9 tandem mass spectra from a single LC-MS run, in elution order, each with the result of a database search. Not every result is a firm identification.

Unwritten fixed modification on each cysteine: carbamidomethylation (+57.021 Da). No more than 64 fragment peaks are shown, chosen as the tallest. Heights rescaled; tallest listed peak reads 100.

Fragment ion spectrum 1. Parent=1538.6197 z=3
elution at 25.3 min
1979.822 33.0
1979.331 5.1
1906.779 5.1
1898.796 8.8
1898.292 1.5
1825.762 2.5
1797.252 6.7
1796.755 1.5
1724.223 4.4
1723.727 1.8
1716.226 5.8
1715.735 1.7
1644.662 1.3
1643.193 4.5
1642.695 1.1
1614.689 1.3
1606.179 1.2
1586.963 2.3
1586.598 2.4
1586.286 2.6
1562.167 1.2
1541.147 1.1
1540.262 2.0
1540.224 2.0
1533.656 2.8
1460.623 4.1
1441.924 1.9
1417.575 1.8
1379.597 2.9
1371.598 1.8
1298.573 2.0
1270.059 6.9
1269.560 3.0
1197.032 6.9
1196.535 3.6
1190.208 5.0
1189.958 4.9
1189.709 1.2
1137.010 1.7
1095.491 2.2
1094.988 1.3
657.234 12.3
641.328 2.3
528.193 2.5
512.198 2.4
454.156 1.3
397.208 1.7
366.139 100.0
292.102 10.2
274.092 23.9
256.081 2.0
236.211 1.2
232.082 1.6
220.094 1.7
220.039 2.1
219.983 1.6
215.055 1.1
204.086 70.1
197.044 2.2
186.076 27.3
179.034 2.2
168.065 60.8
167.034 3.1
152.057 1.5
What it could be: unassigned

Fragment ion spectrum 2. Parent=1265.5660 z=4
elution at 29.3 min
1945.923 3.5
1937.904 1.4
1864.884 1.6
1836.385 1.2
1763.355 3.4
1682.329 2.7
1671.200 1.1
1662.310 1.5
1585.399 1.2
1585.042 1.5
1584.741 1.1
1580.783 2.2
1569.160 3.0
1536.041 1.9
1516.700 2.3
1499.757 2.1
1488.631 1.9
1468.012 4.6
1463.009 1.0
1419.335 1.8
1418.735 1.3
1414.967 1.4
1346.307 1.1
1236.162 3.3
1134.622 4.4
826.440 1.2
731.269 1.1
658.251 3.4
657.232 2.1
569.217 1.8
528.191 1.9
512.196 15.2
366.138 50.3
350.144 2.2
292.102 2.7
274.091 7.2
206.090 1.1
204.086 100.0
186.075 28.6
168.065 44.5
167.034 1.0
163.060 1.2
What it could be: unidentified

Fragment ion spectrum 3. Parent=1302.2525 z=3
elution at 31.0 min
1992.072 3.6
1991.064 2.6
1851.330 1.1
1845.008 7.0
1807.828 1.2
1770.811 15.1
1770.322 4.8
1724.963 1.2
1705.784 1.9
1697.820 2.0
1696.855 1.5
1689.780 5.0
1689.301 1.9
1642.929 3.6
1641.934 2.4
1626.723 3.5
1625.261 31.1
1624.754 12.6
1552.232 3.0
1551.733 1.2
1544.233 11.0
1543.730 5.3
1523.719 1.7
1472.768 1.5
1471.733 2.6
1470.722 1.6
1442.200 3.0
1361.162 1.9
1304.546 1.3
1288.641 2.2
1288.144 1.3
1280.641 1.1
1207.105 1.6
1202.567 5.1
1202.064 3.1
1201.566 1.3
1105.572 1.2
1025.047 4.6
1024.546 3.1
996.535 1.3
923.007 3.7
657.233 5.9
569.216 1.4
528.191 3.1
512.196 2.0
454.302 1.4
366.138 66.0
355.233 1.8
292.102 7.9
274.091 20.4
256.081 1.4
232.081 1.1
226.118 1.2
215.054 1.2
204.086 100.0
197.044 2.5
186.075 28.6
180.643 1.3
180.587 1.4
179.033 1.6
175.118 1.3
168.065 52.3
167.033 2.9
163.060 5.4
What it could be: no peptide assigned

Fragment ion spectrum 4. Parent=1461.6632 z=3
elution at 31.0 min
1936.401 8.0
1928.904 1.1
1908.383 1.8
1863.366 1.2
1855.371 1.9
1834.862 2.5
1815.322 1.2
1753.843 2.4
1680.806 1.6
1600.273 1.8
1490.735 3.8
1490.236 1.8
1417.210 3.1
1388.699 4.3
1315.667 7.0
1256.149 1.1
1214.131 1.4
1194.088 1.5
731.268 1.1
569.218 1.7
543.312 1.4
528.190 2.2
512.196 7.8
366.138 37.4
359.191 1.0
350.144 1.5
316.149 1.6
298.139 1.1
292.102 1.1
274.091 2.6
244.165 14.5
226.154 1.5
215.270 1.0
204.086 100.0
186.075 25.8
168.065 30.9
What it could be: no reliable match

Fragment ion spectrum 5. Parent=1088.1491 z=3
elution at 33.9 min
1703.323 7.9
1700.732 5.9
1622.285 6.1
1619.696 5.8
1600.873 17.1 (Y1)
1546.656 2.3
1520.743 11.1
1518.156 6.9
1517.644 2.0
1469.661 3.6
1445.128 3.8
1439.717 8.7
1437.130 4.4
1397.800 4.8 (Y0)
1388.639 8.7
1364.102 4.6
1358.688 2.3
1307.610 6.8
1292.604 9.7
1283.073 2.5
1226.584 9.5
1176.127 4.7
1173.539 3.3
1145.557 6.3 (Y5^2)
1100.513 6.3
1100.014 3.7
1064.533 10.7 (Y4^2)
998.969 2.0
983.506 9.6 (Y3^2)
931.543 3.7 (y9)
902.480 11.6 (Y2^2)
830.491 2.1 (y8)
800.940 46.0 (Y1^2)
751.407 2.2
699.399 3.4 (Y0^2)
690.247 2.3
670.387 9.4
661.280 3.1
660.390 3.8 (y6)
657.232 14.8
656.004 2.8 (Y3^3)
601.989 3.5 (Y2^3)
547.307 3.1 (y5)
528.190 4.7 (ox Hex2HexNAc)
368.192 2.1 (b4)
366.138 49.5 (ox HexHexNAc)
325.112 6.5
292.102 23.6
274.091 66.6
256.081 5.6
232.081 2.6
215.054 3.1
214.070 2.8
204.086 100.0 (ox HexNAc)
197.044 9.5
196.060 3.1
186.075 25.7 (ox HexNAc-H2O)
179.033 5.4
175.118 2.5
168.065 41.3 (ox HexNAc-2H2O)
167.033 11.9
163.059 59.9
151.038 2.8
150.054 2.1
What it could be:
* VPGNVTAVLGETLK carrying about 1865 Da of N-glycan of unsettled composition	90%

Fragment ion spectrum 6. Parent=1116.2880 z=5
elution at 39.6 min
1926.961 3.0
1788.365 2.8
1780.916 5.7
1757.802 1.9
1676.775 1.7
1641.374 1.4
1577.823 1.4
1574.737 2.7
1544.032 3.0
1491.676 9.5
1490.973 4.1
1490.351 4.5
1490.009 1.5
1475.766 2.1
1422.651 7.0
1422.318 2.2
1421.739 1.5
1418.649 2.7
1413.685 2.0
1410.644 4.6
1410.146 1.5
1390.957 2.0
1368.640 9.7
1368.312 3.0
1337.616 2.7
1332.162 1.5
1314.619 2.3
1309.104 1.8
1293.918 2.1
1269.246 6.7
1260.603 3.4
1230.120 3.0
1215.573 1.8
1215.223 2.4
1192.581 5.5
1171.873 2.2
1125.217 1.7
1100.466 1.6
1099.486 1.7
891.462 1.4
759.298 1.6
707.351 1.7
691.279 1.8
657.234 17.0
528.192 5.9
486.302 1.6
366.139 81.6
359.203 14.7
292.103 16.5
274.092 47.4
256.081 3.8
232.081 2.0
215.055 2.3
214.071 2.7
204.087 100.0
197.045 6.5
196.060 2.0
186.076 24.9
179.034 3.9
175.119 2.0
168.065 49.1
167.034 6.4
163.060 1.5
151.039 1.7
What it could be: unassigned

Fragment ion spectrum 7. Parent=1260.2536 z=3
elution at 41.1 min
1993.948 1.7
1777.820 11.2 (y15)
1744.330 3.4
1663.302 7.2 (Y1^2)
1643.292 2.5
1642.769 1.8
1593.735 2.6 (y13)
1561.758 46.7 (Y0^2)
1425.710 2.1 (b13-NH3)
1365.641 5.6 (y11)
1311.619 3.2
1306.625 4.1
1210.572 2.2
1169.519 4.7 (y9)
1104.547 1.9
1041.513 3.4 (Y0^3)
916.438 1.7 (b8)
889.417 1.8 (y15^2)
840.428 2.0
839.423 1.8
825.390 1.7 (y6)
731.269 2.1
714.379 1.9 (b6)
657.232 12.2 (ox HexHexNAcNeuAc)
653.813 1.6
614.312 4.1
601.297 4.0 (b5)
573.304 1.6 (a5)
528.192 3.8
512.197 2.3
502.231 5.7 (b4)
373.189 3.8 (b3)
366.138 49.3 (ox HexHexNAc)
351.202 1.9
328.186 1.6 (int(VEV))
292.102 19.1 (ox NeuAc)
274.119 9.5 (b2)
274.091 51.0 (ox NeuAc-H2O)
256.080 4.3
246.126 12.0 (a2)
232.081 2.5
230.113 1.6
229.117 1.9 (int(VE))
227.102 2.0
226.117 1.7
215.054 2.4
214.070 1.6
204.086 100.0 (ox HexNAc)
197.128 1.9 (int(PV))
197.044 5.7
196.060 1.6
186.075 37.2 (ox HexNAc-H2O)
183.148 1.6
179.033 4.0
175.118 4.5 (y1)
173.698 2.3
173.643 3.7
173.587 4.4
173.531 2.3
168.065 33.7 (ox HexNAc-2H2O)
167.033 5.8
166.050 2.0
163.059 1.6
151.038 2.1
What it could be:
* CIVEVISDTLSKPSPMPVSQECFETLR, carrying O-linked sugar of composition HexNAc1Hex1NeuAc1 (+656.228 Da) at an undetermined site	90%

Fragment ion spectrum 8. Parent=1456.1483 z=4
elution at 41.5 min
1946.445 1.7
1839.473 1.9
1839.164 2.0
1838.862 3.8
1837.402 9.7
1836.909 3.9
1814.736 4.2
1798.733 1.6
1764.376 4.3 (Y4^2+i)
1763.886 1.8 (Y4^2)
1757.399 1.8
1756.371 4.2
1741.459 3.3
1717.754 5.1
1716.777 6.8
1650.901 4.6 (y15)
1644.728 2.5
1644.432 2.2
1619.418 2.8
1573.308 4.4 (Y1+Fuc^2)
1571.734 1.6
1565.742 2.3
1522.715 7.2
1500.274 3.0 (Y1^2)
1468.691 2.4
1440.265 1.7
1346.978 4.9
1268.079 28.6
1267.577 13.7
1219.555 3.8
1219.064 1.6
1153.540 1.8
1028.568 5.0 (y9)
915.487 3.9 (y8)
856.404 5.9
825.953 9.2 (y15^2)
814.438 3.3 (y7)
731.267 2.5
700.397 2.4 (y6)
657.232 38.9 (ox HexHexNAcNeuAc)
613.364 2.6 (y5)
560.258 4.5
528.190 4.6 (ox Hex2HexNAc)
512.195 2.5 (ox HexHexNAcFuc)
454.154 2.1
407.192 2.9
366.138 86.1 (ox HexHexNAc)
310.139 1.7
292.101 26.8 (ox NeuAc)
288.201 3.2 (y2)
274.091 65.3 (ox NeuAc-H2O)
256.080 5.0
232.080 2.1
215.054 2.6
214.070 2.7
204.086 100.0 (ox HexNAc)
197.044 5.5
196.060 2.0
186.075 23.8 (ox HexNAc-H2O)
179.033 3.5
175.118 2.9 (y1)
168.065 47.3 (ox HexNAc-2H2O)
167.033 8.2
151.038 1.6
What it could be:
* RSNYTPITNVPPEVTVLTNSPVELR with an N-glycan of about 3024 Da, composition not settled, taking the precursor as the M+1 isotope peak	90%

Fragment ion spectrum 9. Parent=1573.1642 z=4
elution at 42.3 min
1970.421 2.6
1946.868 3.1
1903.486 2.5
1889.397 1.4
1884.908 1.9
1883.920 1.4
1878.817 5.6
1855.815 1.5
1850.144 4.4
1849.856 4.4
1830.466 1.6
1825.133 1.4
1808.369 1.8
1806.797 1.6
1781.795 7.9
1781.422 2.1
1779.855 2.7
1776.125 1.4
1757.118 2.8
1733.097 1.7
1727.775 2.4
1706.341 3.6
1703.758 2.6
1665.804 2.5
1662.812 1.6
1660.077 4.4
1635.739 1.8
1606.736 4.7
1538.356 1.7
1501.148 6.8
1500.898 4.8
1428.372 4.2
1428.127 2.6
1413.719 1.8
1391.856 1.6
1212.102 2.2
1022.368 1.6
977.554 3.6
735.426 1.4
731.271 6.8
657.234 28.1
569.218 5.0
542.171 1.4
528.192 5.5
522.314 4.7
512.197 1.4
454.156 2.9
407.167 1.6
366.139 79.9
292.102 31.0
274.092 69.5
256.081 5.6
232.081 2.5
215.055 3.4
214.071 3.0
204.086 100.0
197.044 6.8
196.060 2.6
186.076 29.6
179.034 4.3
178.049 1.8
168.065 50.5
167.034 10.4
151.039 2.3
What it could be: unassigned

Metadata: Digestion of the proteins employed trypsin. Fragmented by HCD.